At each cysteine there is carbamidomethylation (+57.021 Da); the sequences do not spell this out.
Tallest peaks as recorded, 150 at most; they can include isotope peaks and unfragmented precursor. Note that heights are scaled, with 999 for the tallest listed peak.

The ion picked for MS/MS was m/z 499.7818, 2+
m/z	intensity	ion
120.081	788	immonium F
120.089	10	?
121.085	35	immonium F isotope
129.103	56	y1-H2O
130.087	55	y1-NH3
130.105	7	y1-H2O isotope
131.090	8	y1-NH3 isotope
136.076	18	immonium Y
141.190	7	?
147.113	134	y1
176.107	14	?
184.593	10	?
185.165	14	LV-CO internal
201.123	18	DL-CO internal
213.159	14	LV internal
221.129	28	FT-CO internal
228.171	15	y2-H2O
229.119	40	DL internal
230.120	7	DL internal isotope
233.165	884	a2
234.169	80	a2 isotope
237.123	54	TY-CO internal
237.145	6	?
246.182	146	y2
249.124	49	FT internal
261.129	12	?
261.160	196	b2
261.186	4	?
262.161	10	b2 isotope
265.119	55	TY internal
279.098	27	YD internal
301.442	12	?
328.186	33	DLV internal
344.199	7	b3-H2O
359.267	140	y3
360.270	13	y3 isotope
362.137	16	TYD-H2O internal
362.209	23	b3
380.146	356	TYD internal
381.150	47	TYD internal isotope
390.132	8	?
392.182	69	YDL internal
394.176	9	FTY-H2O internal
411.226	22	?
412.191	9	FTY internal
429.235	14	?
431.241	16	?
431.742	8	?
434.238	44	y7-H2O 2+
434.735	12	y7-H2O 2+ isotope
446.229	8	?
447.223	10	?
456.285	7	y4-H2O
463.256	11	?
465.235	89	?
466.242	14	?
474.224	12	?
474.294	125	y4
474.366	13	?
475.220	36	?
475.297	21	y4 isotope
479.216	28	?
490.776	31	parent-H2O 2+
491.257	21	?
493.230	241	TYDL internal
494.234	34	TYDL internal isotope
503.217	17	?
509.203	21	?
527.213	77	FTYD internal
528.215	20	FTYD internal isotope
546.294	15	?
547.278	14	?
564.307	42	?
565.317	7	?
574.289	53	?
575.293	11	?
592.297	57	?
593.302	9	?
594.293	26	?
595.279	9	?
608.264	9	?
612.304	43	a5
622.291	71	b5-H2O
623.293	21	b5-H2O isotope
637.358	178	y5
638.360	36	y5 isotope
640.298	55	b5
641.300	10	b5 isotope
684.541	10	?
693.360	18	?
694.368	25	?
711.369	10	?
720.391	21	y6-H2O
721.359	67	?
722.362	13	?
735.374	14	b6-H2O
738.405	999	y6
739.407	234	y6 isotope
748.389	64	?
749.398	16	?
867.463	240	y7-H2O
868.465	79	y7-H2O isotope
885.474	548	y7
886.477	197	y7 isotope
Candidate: IFTYDLVK (confident)
Elemental formula: C49H75N9O13
Monoisotopic mass: 997.5484 Da
Mass error: +0.6 ppm
Matched intensity: 88%
Bond coverage: 7 of 7
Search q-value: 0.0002
Protein match: Sucrase-isomaltase, intestinal (si, A0AC58HWA7)
Position in protein: 385-392
Neutral mass: 997.549 Da
Residues the ladder does not order: none

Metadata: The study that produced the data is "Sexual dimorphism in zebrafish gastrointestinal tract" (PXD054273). The biological material was derived from Danio rerio. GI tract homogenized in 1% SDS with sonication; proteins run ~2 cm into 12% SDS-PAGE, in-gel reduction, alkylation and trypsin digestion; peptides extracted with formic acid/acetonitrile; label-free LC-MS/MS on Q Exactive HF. The sample: material: gastrointestinal tract. Proteolysis: trypsin. Mass spectrometer Q Exactive HF, fragmentation HCD.